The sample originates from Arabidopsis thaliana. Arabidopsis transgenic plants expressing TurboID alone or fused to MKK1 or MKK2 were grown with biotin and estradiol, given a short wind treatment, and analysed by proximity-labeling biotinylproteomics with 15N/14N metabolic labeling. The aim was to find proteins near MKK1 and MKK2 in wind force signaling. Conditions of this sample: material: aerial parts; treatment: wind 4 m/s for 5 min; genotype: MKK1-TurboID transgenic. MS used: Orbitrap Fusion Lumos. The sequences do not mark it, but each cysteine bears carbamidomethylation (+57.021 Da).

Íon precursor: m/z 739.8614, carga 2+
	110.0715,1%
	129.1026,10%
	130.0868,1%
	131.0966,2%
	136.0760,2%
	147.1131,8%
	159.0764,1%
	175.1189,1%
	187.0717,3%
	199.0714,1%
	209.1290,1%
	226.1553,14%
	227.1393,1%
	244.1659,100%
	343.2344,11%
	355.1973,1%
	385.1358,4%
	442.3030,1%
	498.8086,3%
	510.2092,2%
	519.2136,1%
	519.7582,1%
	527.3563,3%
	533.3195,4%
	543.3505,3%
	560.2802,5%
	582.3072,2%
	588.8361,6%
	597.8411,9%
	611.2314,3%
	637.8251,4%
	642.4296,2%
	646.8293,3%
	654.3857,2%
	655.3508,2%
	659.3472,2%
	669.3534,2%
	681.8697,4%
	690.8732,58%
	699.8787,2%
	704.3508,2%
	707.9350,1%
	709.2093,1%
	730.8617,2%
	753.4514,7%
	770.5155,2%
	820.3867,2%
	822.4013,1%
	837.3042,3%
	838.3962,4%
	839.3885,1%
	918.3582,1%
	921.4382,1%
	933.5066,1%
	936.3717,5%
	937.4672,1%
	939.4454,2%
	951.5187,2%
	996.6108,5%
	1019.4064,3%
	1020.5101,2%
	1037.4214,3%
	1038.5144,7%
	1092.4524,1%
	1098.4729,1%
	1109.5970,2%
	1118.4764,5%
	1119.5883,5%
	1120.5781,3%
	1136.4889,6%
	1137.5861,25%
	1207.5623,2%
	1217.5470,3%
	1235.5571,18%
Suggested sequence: ADES(+79.97)PEKVTVVPK
Confidence in the match: high, 99%
PTMs: phosphorylation on S4
Elemental formula: C61H104N15O25P
Theoretical neutral mass: 1477.7065 Da
Precursor mass error: +1.2 ppm
Source protein: RPM1-interacting protein 4 (RIN4, Q8GYN5)
Organism: Arabidopsis thaliana
Measured neutral mass: 1477.708 Da
Stretches of unproven order: A1-D2, P5-E6
Annotation: y1 147.1131; y2 244.1659; y3 343.2344; y4 442.3030; y5 543.3505; y7 770.5155; y9 996.6108; y9^2 498.8086; y10^2 582.3072; y11^2 646.8293; b2 187.0717; b6 709.2093; b7 837.3042; b8 936.3717; b9 1037.4214; b9^2 519.2136; b10 1136.4889; b11 1235.5571; y1-18 129.1026; y1-17 130.0868; y2-18 226.1553; y2-17 227.1393; y10-98^2 533.3195; y11-98^2 597.8411; y11-18^2 637.8251; y12-98^2 655.3508; b4-98 385.1358; b6-98 611.2314; b8-98 838.3962; b8-18 918.3582; b9-98 939.4454; b9-18 1019.4064; b9-18^2 510.2092; b10-98 1038.5144; b10-18 1118.4764; b10-98^2 519.7582; b11-98 1137.5861; b11-18 1217.5470; a2 159.0764; a11 1207.5623; prec-98^2 690.8732; prec-18^2 730.8617; int(PEK) 355.1973; int(PEKVTV) 654.3857; b8-98 M+1 839.3885